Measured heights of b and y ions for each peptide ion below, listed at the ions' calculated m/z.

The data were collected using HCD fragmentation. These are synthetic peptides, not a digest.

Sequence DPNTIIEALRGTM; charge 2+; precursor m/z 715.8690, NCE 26
150.06 [6.0] (y1+)
213.09 [7.0] (b2+)
251.11 [2.0] (y2+)
308.13 [5.0] (y3+)
327.13 [8.0] (b3+)
428.18 [50.0] (b4+)
464.23 [17.0] (y4+)
541.26 [38.0] (b5+)
562.31 [9.0] (b10++)
577.31 [13.0] (y5+)
590.82 [2.0] (b11++)
609.83 [2.0] (y11++)
641.34 [14.0] (b12++)
648.35 [21.0] (y6+)
654.35 [18.0] (b6+)
658.36 [10.0] (y12++)
777.39 [45.0] (y7+)
783.39 [7.0] (b7+)
854.43 [6.0] (b8+)
890.48 [100.0] (y8+)
967.51 [3.0] (b9+)
1003.56 [32.0] (y9+)
1104.61 [12.0] (y10+)
1123.61 [5.0] (b10+)
1180.63 [1.0] (b11+)
1218.65 [5.0] (y11+)
1281.68 [1.0] (b12+)

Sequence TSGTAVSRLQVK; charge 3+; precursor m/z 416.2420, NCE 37
147.11 [66.7] (y1+)
189.09 [29.2] (b2+)
246.11 [25.0] (b3+)
246.18 [29.2] (y2+)
365.73 [7.3] (y6++)
415.27 [19.8] (y7++)
450.78 [28.1] (y8++)
487.32 [7.3] (y4+)
501.31 [12.5] (y9++)
529.82 [14.6] (y10++)
573.34 [8.3] (y11++)
643.42 [9.4] (y5+)
730.46 [100.0] (y6+)
829.53 [81.2] (y7+)
900.56 [65.6] (y8+)
1001.61 [6.2] (y9+)

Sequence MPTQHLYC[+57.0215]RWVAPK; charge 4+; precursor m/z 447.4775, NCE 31
147.11 [19.0] (y1+)
229.10 [1.0] (b2+)
244.17 [77.0] (y2+)
315.20 [21.0] (y3+)
414.27 [1.0] (y4+)
443.90 [7.0] (y10+++)
458.74 [5.0] (y7++)
486.59 [2.0] (y11+++)
520.27 [22.0] (y12+++)
540.28 [28.0] (y8++)
552.62 [100.0] (y13+++)
595.27 [4.0] (b5+)
596.82 [24.0] (y9++)
600.35 [1.0] (y5+)
665.35 [58.0] (y10++)
729.38 [20.0] (y11++)
736.85 [1.0] (b11++)
779.90 [45.0] (y12++)
916.48 [7.0] (y7+)
1079.55 [12.0] (y8+)
1192.63 [6.0] (y9+)

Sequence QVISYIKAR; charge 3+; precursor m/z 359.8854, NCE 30
175.12 [23.0] (y1+)
187.63 [3.0] (y3++)
228.13 [2.0] (b2+)
244.17 [11.0] (y4++)
246.16 [31.0] (y2+)
325.70 [24.0] (y5++)
369.22 [83.0] (y6++)
374.25 [100.0] (y3+)
416.75 [2.0] (b7++)
425.76 [20.0] (y7++)
487.34 [62.0] (y4+)
650.40 [18.0] (y5+)
737.43 [36.0] (y6+)
850.51 [1.0] (y7+)

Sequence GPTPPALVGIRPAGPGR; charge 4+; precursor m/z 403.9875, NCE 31
155.08 [1.0] (b2+)
175.12 [4.0] (y1+)
277.66 [1.0] (y6++)
329.19 [1.0] (y3+)
355.71 [3.0] (y7++)
386.21 [2.0] (y4+)
412.25 [6.0] (y8++)
440.76 [100.0] (y9++)
457.25 [1.0] (y5+)
490.29 [45.0] (y10++)
521.27 [2.0] (b6+)
546.84 [6.0] (y11++)
554.30 [17.0] (y6+)
582.35 [1.0] (y12++)
630.88 [4.0] (y13++)
634.36 [2.0] (b7+)

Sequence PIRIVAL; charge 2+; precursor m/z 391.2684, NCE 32
132.10 [96.0] (y1+)
203.14 [39.0] (y2+)
211.14 [8.0] (b2+)
240.67 [46.0] (b4++)
290.20 [46.0] (b5++)
325.72 [11.0] (b6++)
367.25 [85.0] (b3+)
480.33 [88.0] (b4+)
571.39 [59.0] (y5+)
579.40 [100.0] (b5+)
650.43 [87.0] (b6+)
684.48 [77.0] (y6+)

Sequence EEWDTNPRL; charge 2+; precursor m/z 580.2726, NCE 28
132.10 [1.0] (y1+)
259.09 [26.0] (b2+)
288.20 [4.0] (y2+)
385.26 [70.0] (y3+)
445.17 [2.0] (b3+)
451.23 [13.0] (y7++)
499.30 [41.0] (y4+)
560.20 [1.0] (b4+)
600.35 [77.0] (y5+)
715.37 [100.0] (y6+)
901.45 [84.0] (y7+)
1030.50 [2.0] (y8+)